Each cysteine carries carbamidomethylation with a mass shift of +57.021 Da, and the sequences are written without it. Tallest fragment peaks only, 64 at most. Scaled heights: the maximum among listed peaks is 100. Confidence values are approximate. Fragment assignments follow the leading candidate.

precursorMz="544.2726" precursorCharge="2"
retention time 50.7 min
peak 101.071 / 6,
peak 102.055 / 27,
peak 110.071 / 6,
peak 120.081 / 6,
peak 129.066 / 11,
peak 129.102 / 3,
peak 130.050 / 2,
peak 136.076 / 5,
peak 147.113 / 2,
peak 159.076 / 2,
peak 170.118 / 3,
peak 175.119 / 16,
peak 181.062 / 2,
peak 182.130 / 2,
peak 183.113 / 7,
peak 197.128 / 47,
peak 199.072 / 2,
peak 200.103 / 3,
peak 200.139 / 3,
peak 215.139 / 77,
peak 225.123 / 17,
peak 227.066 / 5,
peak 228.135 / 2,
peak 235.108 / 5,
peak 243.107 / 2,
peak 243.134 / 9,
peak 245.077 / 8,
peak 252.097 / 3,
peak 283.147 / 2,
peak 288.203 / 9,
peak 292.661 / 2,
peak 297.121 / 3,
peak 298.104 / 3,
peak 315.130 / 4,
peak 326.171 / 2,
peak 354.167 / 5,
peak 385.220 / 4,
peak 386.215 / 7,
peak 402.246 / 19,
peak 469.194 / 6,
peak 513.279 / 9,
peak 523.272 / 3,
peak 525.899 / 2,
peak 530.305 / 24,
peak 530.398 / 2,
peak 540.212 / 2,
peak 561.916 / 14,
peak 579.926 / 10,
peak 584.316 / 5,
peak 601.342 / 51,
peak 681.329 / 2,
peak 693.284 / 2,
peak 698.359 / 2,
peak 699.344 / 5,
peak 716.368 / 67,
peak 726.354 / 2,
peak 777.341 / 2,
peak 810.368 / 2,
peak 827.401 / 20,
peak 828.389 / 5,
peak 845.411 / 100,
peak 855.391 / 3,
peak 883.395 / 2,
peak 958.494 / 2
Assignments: 175.119 y1 +R | 288.203 y2 +I | 402.246 y3 +N | 530.305 y4 +Q | 601.342 y5 +A | 716.368 y6 +D | 845.411 y7 +E | 958.494 y8 +I | 243.134 b2 +EI | 385.220 y3-17 | 513.279 y4-17 | 584.316 y5-17 | 292.661 y5-17^2 | 698.359 y6-18 | 699.344 y6-17 | 827.401 y7-18 | 828.389 y7-17 | 225.123 b2-18 | 354.167 b3-18 | 469.194 b4-18 | 102.055 a1 | 215.139 a2 | 200.103 AQ internal | 200.139 NI-28 internal | 227.066 ED-18 internal | 228.135 NI internal | 243.107 QN internal | 245.077 ED internal | 315.130 DAQ internal | 101.071 Imm-Q
Peptide: EIEDAQNIR
Match confidence: 0.99
Modified residues: none
Bonds covered: 8 of 8
Protein's organism: Saccharomyces cerevisiae
Measured neutral mass: 1086.531 Da

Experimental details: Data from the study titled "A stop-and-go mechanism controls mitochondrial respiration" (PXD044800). organism=Saccharomyces cerevisiae. Experimental condition: material: mitochondria. The proteins had been digested by trypsin. Tandem mass spectra were obtained on Orbitrap Exploris 480.